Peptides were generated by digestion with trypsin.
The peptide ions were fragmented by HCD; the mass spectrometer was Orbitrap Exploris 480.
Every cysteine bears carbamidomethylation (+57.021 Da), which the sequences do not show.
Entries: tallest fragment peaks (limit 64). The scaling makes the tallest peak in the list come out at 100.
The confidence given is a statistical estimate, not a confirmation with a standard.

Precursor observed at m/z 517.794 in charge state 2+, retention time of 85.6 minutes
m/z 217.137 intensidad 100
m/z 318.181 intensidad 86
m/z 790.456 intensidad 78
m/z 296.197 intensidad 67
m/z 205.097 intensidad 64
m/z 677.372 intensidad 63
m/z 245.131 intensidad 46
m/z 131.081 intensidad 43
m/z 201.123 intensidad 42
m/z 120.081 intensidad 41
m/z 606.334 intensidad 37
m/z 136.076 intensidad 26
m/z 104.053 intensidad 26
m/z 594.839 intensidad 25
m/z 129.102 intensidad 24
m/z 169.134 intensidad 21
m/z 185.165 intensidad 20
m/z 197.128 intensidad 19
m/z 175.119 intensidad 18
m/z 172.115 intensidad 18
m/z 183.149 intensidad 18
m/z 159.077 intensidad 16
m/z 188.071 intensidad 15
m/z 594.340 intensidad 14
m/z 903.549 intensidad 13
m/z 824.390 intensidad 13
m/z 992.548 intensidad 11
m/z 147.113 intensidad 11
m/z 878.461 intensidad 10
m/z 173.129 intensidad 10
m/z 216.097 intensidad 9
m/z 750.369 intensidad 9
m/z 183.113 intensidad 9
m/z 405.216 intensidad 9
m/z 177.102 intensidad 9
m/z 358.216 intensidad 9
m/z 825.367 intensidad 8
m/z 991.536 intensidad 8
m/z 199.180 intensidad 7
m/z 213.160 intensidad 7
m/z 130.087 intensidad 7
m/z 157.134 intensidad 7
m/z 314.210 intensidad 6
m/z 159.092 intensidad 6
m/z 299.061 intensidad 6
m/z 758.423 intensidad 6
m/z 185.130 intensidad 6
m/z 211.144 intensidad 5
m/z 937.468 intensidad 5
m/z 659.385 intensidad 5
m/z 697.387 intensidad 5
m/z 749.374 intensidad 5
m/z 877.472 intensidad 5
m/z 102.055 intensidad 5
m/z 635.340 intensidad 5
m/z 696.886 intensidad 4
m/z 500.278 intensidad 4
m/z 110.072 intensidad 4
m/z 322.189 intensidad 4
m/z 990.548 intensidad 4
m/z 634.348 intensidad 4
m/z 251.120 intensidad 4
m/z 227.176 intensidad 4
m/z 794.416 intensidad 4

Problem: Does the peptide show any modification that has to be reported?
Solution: No modifications to list.

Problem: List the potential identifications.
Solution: MLLAGNLFR, probability 99%

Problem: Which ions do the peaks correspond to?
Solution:
imm. M	104.053
imm. F	120.081
y1	175.119
a2	217.137
b2	245.131
y2	322.189
b3	358.216
y5	606.334
y6	677.372
y7	790.456
y8	903.549

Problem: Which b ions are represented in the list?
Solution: b2 and b3.

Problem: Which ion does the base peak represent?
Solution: The signal at m/z 217.137 is annotated a2: the first 2 residues (ML), charge 1+, minus CO.

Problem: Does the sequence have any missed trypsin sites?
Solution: Missed cleavages: none.

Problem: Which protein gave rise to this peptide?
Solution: Large ribosomal subunit assembly factor BipA (bipA, Q8A417, Bacteroides thetaiotaomicron), residues 24 to 32; it is shared, with other genes numbering 3.